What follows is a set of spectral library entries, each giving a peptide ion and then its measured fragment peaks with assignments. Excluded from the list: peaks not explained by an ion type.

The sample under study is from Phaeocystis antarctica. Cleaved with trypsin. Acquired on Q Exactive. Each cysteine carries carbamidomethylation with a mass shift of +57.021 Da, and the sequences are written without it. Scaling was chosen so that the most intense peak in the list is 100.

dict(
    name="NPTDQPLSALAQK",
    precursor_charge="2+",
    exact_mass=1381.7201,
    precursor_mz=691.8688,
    peak_list=[(827.500,100,"y8"),(129.102,67,"y1-H2O"),(212.103,45,"b2"),(147.113,44,"y1"),(101.071,34,"Imm-Q"),(195.076,33,"b2-NH3"),(1070.583,27,"y10"),(346.210,26,"y3"),(617.365,24,"y6"),(459.290,23,"y4"),(130.086,23,"y1-NH3"),(199.107,22,"internal PT"),(171.113,22,"internal PT-CO"),(184.108,22,"a2"),(428.176,20,"b4"),(296.123,20,"b3-NH3"),(183.149,19,"internal PL-CO"),(258.145,18,"y2-NH3"),(442.193,16,"internal PTDQ"),(275.172,15,"y2"),(530.329,15,"y5"),(200.103,14,"internal AQ"),(257.161,14,"y2-H2O"),(211.144,14,"internal PL"),(217.082,14,"internal TD"),(730.447,13,"y7"),(201.123,13,"internal LS")]
)
Confidence in the match: 0.99

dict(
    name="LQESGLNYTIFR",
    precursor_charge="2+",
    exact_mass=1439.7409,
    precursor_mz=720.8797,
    peak_list=[(1199.607,100,"y10"),(136.076,85,"Imm-Y"),(242.150,72,"b2"),(120.081,64,"Imm-F"),(1070.563,62,"y9"),(175.119,60,"y1"),(225.123,40,"b2-NH3"),(813.429,37,"y6"),(983.535,34,"y8"),(102.056,22,"Imm-E"),(101.071,21,"Imm-Q"),(699.380,20,"y5"),(197.129,17,"internal TI-H2O"),(322.187,17,"y2"),(215.140,16,"internal TI"),(655.333,16,"y11-H2O^2"),(536.321,14,"y4")]
)
Confidence in the match: 0.99